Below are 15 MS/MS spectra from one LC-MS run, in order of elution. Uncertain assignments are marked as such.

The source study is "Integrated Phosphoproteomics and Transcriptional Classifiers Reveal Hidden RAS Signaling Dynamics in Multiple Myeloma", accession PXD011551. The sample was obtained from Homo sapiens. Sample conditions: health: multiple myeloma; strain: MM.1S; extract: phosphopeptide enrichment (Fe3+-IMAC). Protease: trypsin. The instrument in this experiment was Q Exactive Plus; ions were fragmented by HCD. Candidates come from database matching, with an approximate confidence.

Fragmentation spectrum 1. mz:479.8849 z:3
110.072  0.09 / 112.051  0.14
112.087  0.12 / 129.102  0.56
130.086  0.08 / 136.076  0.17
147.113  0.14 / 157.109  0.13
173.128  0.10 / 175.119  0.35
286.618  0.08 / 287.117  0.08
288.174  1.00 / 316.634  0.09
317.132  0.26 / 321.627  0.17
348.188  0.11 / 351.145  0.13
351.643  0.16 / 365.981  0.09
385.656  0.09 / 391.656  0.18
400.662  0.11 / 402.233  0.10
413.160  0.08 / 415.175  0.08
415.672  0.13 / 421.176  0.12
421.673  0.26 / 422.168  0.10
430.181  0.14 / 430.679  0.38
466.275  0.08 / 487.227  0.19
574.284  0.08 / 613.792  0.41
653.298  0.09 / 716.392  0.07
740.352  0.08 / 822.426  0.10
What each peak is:
147.113	y1 +K
348.188	y3 +SN
574.284	y5 +PE
129.102	y1-H2O
130.086	y1-NH3
740.352	y7-H3PO4
613.792	y11-H3PO4^2
173.128	a2
112.087	Imm-R-NH3
What it could be:
1. ISQRDPS[+79.9663]PESNK (confidence 85%)

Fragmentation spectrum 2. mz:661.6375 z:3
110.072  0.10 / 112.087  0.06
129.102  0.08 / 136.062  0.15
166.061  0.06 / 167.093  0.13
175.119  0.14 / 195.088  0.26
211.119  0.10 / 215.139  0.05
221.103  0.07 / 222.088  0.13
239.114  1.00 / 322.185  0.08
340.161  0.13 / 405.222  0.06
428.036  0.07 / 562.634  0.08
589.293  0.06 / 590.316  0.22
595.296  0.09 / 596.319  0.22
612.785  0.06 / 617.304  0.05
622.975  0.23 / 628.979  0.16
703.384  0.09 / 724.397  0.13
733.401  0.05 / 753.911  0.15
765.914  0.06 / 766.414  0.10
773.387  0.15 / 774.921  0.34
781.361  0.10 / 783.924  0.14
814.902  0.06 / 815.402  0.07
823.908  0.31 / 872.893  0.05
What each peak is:
175.119	y1 +R
322.185	y6^2
872.893	y16^2
239.114	b2 +TH
340.161	b3 +T
405.222	y8-H3PO4^2
773.387	y15-H3PO4^2
823.908	y16-H3PO4^2
221.103	b2-H2O
211.119	a2
628.979	prec-H3PO4^3
110.072	Imm-H
112.087	Imm-R-NH3
What it could be:
1. THTTALAGRS[+79.9663]PS[+79.9663]PASGRR (confidence 40%)
2. THTT[+79.9663]ALAGRSPS[+79.9663]PASGRR (confidence 30%)
3. THTT[+79.9663]ALAGRS[+79.9663]PSPASGRR (confidence 5%)
4. THT[+79.9663]TALAGRSPS[+79.9663]PASGRR (confidence 5%)
The fragments leave the site open.

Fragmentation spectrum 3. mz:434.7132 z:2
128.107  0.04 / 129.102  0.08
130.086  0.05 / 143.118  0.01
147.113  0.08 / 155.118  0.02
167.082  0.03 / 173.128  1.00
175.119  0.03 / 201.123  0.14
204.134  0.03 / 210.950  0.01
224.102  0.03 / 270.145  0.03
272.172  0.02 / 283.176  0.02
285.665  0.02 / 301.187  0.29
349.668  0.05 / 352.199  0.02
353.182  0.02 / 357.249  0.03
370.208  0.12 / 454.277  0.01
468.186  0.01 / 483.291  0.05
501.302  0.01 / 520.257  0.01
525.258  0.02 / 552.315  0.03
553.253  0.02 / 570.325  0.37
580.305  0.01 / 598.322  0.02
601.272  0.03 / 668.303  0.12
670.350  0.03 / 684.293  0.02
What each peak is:
147.113	y1 +K
204.134	y2 +G
301.187	y3 +P
468.186	y4 +S[+79.9663]
668.303	y6 +SL
201.123	b2 +SL
129.102	y1-H2O
130.086	y1-NH3
283.176	y3-H2O
370.208	y4-H3PO4
483.291	y5-H3PO4
570.325	y6-H3PO4
285.665	y6-H3PO4^2
270.145	b3-H2O
173.128	a2
What it could be:
1. SLSLS[+79.9663]PGK (confidence 95%)

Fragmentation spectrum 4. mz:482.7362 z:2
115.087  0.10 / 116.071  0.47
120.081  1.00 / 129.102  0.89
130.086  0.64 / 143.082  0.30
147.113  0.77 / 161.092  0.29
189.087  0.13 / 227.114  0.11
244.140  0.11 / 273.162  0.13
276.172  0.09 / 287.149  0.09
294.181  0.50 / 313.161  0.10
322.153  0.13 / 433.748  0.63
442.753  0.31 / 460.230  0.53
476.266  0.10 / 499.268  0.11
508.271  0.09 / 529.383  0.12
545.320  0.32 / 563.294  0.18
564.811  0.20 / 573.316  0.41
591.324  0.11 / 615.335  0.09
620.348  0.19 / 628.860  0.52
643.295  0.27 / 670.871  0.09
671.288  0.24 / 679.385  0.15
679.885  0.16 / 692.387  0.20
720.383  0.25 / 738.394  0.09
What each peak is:
147.113	y1 +K
294.181	y2 +F
244.140	b2 +SR
671.288	b5 +S[+79.9663]FI
129.102	y1-H2O
130.086	y1-NH3
276.172	y2-H2O
227.114	b2-NH3
313.161	b3-H3PO4
460.230	b4-H3PO4
573.316	b5-H3PO4
720.383	b6-H3PO4
643.295	a5
433.748	prec-H3PO4^2
120.081	Imm-F
What it could be:
1. SRS[+79.9663]FIFK (confidence 98%)

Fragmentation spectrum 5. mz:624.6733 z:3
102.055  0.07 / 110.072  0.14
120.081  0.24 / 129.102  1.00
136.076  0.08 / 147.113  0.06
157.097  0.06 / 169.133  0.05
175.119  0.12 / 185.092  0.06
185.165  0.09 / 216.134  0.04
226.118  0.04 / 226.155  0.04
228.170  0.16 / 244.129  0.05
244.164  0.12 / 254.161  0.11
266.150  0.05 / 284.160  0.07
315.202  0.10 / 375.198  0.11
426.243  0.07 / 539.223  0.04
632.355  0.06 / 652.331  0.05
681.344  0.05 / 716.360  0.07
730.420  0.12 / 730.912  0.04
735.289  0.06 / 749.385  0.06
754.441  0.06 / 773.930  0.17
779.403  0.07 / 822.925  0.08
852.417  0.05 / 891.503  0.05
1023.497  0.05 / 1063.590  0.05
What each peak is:
147.113	y1 +K
244.164	y2 +P
539.223	y5 +GAS[+79.9663]
852.417	y8 +SLI
681.344	y13^2
779.403	y15^2 +PV
822.925	y16^2 +S
228.170	b2 +VK
315.202	b3 +S
129.102	y1-H2O
226.155	y2-H2O
157.097	y3-H3PO4^2
754.441	y8-H3PO4
891.503	y9-H3PO4
1063.590	y11-H3PO4
632.355	y13-H3PO4^2
730.420	y15-H3PO4^2
773.930	y16-H3PO4^2
266.150	internal SPV-H2O
284.160	internal SPV
110.072	Imm-H
What it could be:
1. VKSPVSLTAHSLIGAS[+79.9663]PK (confidence 98%)

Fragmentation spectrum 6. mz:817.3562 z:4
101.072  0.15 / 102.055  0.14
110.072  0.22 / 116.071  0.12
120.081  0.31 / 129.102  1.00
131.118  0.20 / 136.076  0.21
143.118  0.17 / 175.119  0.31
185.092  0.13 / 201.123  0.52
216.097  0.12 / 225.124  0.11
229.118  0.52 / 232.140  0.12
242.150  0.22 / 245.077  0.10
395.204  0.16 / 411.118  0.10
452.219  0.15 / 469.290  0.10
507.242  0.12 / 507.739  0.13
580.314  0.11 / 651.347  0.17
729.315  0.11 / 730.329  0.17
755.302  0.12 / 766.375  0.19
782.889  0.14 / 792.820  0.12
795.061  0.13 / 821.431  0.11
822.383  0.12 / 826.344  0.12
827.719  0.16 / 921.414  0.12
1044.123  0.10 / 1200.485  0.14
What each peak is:
469.290	y4
782.889	y14^2
242.150	b2 +IQ
129.102	y1-H2O
225.124	b2-NH3
101.072	Imm-Q
102.055	Imm-E
110.072	Imm-H
What it could be:
1. IQDS[+79.9663]DEPDLS[+79.9663]QNSITGEHSQLLDDGHKK (confidence 20%)
2. IQDSDEPDLS[+79.9663]QNS[+79.9663]ITGEHSQLLDDGHKK (confidence 15%)
3. IQDS[+79.9663]DEPDLSQNS[+79.9663]ITGEHSQLLDDGHKK (confidence 15%)
The fragments leave the site open.

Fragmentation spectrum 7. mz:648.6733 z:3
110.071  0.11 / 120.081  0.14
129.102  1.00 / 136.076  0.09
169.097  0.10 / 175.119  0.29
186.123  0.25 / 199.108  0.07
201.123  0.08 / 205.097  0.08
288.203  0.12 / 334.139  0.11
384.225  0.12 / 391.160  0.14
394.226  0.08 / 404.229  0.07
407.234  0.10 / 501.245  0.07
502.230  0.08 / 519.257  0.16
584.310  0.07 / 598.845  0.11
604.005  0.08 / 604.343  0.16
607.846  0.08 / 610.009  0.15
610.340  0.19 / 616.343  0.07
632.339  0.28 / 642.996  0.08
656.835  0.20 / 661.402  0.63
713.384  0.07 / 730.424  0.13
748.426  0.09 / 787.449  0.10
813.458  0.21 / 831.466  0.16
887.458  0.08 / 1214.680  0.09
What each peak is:
175.119	y1 +R
288.203	y2 +L
661.402	y5 +PYI
656.835	y11^2
713.384	y12^2 +I
186.123	b2 +KG
404.229	b4 +FA
519.257	b5 +D
632.339	b6 +I
887.458	b9 +PTG
730.424	y6-H3PO4
831.466	y7-H3PO4
1214.680	y11-H3PO4
607.846	y11-H3PO4^2
169.097	b2-NH3
501.245	b5-H2O
502.230	b5-NH3
604.343	a6
642.996	prec-NH3^3
199.108	internal PT
205.097	internal GF
334.139	internal FAD
384.225	internal PTGK
391.160	internal GFAD
120.081	Imm-F
136.076	Imm-Y
What it could be:
1. KGFADIPTGKTS[+79.9663]PYILR (confidence 90%)
2. KGFADIPTGKT[+79.9663]SPYILR (confidence 10%)
The fragments leave the site open.

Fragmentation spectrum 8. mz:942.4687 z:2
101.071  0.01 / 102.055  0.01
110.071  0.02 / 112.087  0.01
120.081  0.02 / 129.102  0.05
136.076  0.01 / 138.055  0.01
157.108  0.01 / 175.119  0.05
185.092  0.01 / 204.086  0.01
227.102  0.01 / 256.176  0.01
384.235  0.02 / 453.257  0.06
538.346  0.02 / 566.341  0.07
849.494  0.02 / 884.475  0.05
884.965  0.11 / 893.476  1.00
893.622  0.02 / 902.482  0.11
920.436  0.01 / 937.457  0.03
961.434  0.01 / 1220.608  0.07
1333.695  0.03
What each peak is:
175.119	y1 +R
937.457	y8
1220.608	y11 +PSV
1333.695	y12 +L
256.176	b2 +RV
384.235	b3 +Q
157.108	y1-H2O
920.436	y8-NH3
453.257	b4-H3PO4
566.341	b5-H3PO4
849.494	b8-H3PO4
893.476	prec-H3PO4^2
185.092	internal PS
101.071	Imm-Q
112.087	Imm-R-NH3
136.076	Imm-Y
What it could be:
1. RVQS[+79.9663]LPSVPLSC[+57.0215]AAYR (confidence 90%)

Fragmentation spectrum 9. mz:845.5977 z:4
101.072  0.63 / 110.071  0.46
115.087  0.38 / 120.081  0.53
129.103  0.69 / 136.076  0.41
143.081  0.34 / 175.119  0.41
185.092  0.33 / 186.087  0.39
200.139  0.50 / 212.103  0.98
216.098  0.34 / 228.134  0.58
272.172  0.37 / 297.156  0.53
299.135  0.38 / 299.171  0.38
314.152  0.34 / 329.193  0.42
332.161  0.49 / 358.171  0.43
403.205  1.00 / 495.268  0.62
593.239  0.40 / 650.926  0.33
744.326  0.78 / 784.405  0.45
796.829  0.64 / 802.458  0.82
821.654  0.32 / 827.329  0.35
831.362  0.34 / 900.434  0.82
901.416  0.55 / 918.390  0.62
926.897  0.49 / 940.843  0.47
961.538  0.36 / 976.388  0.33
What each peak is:
175.119	y1 +R
403.205	y5
744.326	y8 +PED
831.362	y9 +S
918.390	y10 +S
143.081	b2 +AA
358.171	b4 +QS
784.405	b8-H3PO4
115.087	a2
299.135	internal PNS
332.161	internal SPF
101.072	Imm-Q
110.071	Imm-H
120.081	Imm-F
136.076	Imm-Y
What it could be:
1. AAQSPFS[+79.9663]IPNSSS[+79.9663]GPYGSQDSVHSSPEDGGGGR (confidence 10%)
2. AAQSPFS[+79.9663]IPNSS[+79.9663]SGPYGSQDSVHSSPEDGGGGR (confidence 5%)
3. AAQSPFS[+79.9663]IPNSSSGPYGS[+79.9663]QDSVHSSPEDGGGGR (confidence 5%)
4. AAQSPFS[+79.9663]IPNS[+79.9663]SSGPYGSQDSVHSSPEDGGGGR (confidence 5%)
The fragments leave the site open.

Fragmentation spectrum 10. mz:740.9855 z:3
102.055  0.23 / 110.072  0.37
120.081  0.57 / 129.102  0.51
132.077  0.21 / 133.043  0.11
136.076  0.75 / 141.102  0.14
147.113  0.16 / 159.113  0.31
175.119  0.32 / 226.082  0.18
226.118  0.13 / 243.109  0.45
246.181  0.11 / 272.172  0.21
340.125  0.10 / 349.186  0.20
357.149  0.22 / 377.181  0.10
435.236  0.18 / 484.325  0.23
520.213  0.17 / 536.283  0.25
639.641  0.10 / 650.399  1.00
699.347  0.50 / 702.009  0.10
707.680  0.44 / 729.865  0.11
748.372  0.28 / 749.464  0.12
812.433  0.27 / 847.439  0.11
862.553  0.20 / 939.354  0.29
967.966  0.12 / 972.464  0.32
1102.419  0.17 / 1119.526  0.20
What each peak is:
175.119	y1 +R
272.172	y2 +P
435.236	y3 +Y
536.283	y4 +T
699.347	y5 +Y
812.433	y6 +I
972.464	y7 +C[+57.0215]
1119.526	y8 +F
939.354	b9
1102.419	b10 +Y
120.081	Imm-F
133.043	Imm-C(cam)
136.076	Imm-Y
What it could be:
1. SRS[+79.9663]PSDSAAYFC[+57.0215]IYTYPR (confidence 50%)
2. SRSPSDS[+79.9663]AAYFC[+57.0215]IYTYPR (confidence 20%)
3. SRSPS[+79.9663]DSAAYFC[+57.0215]IYTYPR (confidence 15%)
4. S[+79.9663]RSPSDSAAYFC[+57.0215]IYTYPR (confidence 10%)
The fragments leave the site open.

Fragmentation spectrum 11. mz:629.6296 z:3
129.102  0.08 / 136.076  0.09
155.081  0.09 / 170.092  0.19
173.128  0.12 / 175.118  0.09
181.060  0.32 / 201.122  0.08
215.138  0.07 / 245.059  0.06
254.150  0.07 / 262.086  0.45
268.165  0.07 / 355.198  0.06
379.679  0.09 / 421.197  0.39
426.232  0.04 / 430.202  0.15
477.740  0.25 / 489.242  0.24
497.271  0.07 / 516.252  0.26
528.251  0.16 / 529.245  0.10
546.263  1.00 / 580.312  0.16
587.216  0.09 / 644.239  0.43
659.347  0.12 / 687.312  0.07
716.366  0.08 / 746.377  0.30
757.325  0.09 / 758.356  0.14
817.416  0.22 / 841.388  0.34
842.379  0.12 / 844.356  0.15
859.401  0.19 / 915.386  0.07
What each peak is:
175.118	y1 +R
587.216	y5
644.239	y6 +G
757.325	y7 +L
844.356	y8 +S
915.386	y9 +A
262.086	b2 +NM[+15.9949]
529.245	b5 +PGL
687.312	b7 +SA
758.356	b8 +A
859.401	b9 +T
489.242	y5-H3PO4
546.263	y6-H3PO4
659.347	y7-H3PO4
746.377	y8-H3PO4
817.416	y9-H3PO4
245.059	b2-NH3
841.388	b9-H2O
842.379	b9-NH3
155.081	internal PG
173.128	internal LS-CO
201.122	internal LS
215.138	internal TL
268.165	internal PGL
355.198	internal PGLS
426.232	internal PGLSA
497.271	internal PGLSAA
What it could be:
1. NM[+15.9949]PGLSAATLASLGGTSS[+79.9663]R (confidence 45%)
2. NM[+15.9949]PGLSAATLASLGGTS[+79.9663]SR (confidence 40%)
3. NM[+15.9949]PGLSAATLASLGGT[+79.9663]SSR (confidence 15%)
The fragments leave the site open.

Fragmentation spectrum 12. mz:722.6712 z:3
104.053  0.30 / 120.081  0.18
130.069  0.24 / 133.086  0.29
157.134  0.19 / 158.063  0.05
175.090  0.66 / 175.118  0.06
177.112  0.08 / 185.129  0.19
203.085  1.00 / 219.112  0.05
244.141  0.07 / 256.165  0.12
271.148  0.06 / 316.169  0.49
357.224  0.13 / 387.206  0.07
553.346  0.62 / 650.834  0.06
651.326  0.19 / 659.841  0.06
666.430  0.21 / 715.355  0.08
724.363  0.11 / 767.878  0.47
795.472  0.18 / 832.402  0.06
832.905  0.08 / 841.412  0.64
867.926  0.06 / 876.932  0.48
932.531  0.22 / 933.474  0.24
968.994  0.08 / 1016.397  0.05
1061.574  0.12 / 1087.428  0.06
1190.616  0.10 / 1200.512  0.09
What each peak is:
175.118	y1 +R
651.326	y5
203.085	b2 +MA
316.169	b3 +L
387.206	b4 +A
244.141	y2-H3PO4
357.224	y3-H3PO4
553.346	y5-H3PO4
666.430	y6-H3PO4
795.472	y7-H3PO4
932.531	y8-H3PO4
1061.574	y9-H3PO4
1190.616	y10-H3PO4
659.841	y11-H3PO4^2
724.363	y12-H3PO4^2
767.878	y13-H3PO4^2
841.412	y14-H3PO4^2
876.932	y15-H3PO4^2
933.474	y16-H3PO4^2
968.994	y17-H3PO4^2
175.090	a2
157.134	internal AL-CO
185.129	internal AL
219.112	internal AF
256.165	internal ALA
104.053	Imm-M
120.081	Imm-F
What it could be:
1. MALAFSEQEEHELPVLS[+79.9663]R (confidence 99%)

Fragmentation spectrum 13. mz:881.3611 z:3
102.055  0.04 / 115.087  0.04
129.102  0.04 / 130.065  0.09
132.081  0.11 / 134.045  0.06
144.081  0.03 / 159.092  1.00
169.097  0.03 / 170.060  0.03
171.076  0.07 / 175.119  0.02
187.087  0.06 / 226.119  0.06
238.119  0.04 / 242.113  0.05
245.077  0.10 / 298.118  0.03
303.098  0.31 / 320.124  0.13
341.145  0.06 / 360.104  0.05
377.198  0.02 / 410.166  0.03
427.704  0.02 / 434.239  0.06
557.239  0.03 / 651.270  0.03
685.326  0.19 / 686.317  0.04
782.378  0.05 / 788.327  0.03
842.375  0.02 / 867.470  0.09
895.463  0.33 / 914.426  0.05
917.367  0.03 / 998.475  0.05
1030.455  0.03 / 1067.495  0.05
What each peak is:
134.045	y1 +D
320.124	y2 +W
685.326	b6
782.378	b7 +P
895.463	b8 +L
867.470	a8
226.119	internal PQ
245.077	internal ED
341.145	internal PQD
360.104	internal DED
102.055	Imm-E
159.092	Imm-W
What it could be:
1. LGNREDPLPQDS[+79.9663]FEGVDEDEWD (confidence 60%)

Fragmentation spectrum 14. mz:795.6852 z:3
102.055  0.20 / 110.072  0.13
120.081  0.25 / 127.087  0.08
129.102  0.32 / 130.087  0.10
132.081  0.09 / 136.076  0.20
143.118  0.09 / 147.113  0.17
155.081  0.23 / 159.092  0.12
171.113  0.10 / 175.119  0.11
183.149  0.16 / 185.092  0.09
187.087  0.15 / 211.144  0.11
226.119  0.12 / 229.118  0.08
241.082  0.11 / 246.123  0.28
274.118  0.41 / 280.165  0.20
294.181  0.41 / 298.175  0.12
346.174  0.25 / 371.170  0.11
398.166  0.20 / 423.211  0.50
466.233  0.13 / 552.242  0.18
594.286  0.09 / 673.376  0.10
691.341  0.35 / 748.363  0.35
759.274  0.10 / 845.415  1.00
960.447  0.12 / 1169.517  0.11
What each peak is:
147.113	y1 +K
294.181	y2 +F
466.233	y4 +GD
594.286	y6 +GA
691.341	y7 +P
346.174	y7^2
748.363	y8 +G
845.415	y9 +P
423.211	y9^2
960.447	y10 +D
274.118	b2 +SW
371.170	b3 +P
129.102	y1-H2O
130.087	y1-NH3
246.123	a2
127.087	internal PG-CO
143.118	internal GL-CO
155.081	internal PG
171.113	internal GL
183.149	internal PL-CO
211.144	internal PL
226.119	internal PGA
229.118	internal LD
398.166	internal PGAGD
120.081	Imm-F
159.092	Imm-W
What it could be:
1. SWPLS[+79.9663]ISDSDSGLDPGPGAGDFK (confidence 35%)
2. SWPLSIS[+79.9663]DSDSGLDPGPGAGDFK (confidence 20%)
3. SWPLSISDSDS[+79.9663]GLDPGPGAGDFK (confidence 20%)
4. SWPLSISDS[+79.9663]DSGLDPGPGAGDFK (confidence 15%)
The fragments leave the site open.

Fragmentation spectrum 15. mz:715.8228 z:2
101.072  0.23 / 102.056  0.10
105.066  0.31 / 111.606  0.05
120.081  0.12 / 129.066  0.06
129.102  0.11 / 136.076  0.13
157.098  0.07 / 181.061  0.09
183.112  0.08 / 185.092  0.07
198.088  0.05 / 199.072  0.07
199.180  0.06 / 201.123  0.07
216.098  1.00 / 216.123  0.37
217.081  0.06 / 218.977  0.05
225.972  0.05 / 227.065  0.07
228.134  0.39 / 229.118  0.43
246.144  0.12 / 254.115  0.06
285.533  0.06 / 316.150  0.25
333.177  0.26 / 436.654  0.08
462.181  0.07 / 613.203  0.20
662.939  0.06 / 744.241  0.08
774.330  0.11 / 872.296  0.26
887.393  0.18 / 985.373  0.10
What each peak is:
246.144	y2 +QV
333.177	y3 +S
185.092	b2 +SP
613.203	b5 +S[+79.9663]FN
744.241	b6 +M
872.296	b7 +Q
985.373	b8 +L
228.134	y2-H2O
229.118	y2-NH3
316.150	y3-NH3
254.115	b3-H3PO4
774.330	b7-H3PO4
887.393	b8-H3PO4
157.098	a2
101.072	Imm-Q
120.081	Imm-F
What it could be:
1. SPS[+79.9663]FNMQLISQV (confidence 65%)
2. S[+79.9663]PSFNMQLISQV (confidence 35%)
The fragments leave the site open.